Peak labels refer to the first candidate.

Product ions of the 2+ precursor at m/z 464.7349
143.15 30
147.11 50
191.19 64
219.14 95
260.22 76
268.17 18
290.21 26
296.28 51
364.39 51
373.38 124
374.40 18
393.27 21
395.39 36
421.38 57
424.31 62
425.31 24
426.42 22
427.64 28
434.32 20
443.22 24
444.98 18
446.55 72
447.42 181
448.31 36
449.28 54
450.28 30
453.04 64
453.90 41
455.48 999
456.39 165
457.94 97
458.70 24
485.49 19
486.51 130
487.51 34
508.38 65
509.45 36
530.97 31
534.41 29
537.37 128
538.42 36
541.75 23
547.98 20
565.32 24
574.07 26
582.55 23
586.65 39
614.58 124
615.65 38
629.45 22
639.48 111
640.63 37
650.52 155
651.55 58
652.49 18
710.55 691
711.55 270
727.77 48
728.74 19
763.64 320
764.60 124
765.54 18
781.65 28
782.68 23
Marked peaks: y3 +FTK at 395.39; y4 +I at 508.38; y5 +M at 639.48; y6 +A at 710.55; b2 +SM at 219.14; b3 +A at 290.21; b5 +MI at 534.41; a2 at 191.19; a4 at 393.27; precursor-H2O^2 at 455.48; y5 M+1 at 640.63; y6 M+1 at 711.55
Call: SMAMIFTK [0.95]
Elemental formula: C41H69N9O11S2; Precursor error: -0.6 ppm; Explained intensity: 45%; Cleavages seen: 4 of 7; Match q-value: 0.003; Order not fixed by the main ion series: S1-M2, F6-K8

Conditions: Taxon: Selaginella moellendorffii. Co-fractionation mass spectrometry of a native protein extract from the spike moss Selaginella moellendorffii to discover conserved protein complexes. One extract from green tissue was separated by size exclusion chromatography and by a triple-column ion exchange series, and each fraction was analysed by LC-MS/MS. Experimental condition: run type: fraction series; material: green tissue; extract: native protein extract, size exclusion chromatography; fraction: SEC fraction 23. Protease for the digest: trypsin. Measured on Orbitrap Fusion Lumos. MS2 resolution: low (0.5 m/z tolerance).